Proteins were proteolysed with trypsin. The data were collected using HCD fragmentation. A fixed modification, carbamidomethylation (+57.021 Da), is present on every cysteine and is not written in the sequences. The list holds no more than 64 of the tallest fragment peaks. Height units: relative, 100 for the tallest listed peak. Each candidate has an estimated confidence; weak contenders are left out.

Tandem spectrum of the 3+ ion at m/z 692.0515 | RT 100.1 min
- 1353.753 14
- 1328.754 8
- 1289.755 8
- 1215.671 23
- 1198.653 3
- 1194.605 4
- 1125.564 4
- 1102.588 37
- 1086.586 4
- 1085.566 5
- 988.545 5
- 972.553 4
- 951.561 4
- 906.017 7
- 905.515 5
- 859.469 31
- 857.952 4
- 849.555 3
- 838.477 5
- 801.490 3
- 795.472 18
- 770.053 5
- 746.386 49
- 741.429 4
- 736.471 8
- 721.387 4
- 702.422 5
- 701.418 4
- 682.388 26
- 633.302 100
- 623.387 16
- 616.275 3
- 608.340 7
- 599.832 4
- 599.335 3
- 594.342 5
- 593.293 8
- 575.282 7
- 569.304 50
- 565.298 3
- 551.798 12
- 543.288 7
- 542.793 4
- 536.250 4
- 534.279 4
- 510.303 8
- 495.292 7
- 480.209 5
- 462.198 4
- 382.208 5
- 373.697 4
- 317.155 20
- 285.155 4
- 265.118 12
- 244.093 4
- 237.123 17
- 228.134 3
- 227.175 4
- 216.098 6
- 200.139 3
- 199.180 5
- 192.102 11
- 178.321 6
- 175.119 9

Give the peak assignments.
175.12: y1
536.25: y4
633.30: y5
317.16: y5²⁺
746.39: y6
373.70: y6²⁺
859.47: y7
972.55: y8
1353.75: y12
741.43: y13²⁺
905.52: y16²⁺
265.12: b2
480.21: b4
593.29: b5
721.39: b6
988.55: b9
1102.59: b10
551.80: b10²⁺
1215.67: b11
608.34: b11²⁺
1328.75: b12
569.30: y5-CH4SO
616.28: y5-NH3
285.16: y5-CH4SO²⁺
682.39: y6-CH4SO
795.47: y7-CH4SO
1289.76: y12-CH4SO
462.20: b4-H2O
575.28: b5-H2O
1085.57: b10-NH3
542.79: b10-H2O²⁺
543.29: b10-NH3²⁺
1198.65: b11-NH3
599.34: b11-H2O²⁺
599.83: b11-NH3²⁺
237.12: a2
565.30: a5
199.18: internal II-CO
200.14: internal LN-CO
216.10: internal TN
227.18: internal II
228.13: internal LN
382.21: internal PGLN
495.29: internal PGLNI
906.02: y16²⁺+i

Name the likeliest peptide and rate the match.
YTNTLKPGLNIIIPVM[Oxidation]DR
Certainty: near certain

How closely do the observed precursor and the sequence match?
+1.6 ppm, based on a calculated m/z of 692.0504.